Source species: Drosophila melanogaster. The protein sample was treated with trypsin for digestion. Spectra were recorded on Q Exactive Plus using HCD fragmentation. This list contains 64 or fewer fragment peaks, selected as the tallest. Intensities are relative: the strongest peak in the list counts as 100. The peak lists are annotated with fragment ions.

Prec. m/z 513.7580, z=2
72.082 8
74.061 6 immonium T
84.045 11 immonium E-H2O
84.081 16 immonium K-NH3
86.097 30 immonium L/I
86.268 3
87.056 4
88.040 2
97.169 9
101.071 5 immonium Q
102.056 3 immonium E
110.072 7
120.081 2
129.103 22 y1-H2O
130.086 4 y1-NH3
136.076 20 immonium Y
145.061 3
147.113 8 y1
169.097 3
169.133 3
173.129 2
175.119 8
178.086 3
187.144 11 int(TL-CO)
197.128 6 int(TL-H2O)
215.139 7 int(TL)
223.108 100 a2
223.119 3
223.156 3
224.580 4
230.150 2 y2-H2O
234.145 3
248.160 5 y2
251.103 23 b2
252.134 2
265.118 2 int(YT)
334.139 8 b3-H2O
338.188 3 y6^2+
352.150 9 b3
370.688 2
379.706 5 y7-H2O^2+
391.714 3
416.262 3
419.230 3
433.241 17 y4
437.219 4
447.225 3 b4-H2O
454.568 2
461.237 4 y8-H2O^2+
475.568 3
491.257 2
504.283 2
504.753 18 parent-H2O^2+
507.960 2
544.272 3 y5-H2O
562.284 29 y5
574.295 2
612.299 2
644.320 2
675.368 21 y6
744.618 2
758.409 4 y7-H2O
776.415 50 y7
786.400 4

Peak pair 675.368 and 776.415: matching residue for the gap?
The step is 101.047; threonine (T) has residue mass 101.048 and matches it.

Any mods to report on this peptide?
No, nothing to report.

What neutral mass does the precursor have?
1025.501 Da, i.e. (m/z − 1.00728) × 2.

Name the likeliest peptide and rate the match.
SYTLEGQTK (99%)

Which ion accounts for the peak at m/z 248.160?
m/z: 248.160 | Ion: y2 | Description: the last 2 residues (TK), charge 1+